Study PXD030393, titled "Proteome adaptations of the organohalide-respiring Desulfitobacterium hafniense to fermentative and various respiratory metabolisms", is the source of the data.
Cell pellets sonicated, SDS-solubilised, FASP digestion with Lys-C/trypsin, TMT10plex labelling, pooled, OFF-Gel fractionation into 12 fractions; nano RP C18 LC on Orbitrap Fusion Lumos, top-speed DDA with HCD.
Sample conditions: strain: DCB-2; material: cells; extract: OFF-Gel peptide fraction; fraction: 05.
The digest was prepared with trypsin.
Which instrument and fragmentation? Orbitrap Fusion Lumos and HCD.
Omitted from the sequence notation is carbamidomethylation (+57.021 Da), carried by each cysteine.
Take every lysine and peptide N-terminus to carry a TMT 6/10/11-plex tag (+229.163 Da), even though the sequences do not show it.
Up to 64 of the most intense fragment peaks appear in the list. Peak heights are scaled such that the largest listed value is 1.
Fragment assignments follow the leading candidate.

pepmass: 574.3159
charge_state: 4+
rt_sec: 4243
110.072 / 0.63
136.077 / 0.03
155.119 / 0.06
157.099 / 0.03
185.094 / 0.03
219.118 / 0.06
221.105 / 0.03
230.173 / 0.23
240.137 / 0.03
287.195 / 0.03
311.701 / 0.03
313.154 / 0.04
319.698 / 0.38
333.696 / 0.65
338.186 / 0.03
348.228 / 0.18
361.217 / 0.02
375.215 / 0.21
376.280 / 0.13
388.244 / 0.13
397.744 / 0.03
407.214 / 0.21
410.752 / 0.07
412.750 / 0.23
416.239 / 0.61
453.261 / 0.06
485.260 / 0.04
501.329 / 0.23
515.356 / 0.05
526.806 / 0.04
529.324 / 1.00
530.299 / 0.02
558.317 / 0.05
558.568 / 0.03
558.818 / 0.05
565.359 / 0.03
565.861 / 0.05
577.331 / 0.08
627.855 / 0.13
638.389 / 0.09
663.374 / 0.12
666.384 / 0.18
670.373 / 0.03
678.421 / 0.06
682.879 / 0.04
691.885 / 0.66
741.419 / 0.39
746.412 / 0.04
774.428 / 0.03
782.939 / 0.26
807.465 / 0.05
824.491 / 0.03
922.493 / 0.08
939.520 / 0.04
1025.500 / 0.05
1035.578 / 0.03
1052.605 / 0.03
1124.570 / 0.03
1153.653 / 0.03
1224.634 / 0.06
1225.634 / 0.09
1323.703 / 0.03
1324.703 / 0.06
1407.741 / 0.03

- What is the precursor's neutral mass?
  It comes to 2293.234 Da, via (m/z − 1.00728) × 4.

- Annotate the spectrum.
  - 376.280: y1 +K
- 348.228: y3²⁺ +YR
- 824.491: y4 +E
- 412.750: y4²⁺
- 939.520: y5 +D
- 1052.605: y6 +L
- 526.806: y6²⁺
- 1153.653: y7 +T
- 577.331: y7²⁺
- 627.855: y8²⁺ +T
- 663.374: y9²⁺ +A
- 691.885: y10²⁺ +G
- 741.419: y11²⁺ +V
- 287.195: b1 +G
- 416.239: b2 +E
- 529.324: b3 +L
- 666.384: b4 +H
- 333.696: b4²⁺
- 407.214: b5²⁺ +M[Oxidation]
- 485.260: b7²⁺ +VG
- 515.356: y2-NH3
- 678.421: y3-NH3
- 807.465: y4-NH3
- 922.493: y5-NH3
- 1035.578: y6-NH3
- 682.879: y10-H2O²⁺
- 1224.634: b10-H2O
- 388.244: a2
- 501.329: a3
- 638.389: a4
- 558.317: precursor-CH4SO⁴⁺
- 157.099: internal VG
- 110.072: imm(H)
- 136.077: imm(Y)
- 230.173: intact tag
- 558.568: precursor-CH4SO⁴⁺ 13C
- 558.818: precursor-CH4SO⁴⁺ 13C2
- 1225.634: b10-H2O 13C

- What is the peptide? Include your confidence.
  GELHM[Oxidation]VGATTLDEYRK
ID confidence: 99%

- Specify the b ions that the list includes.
  b1, b2, b3, b4, b5 and b7.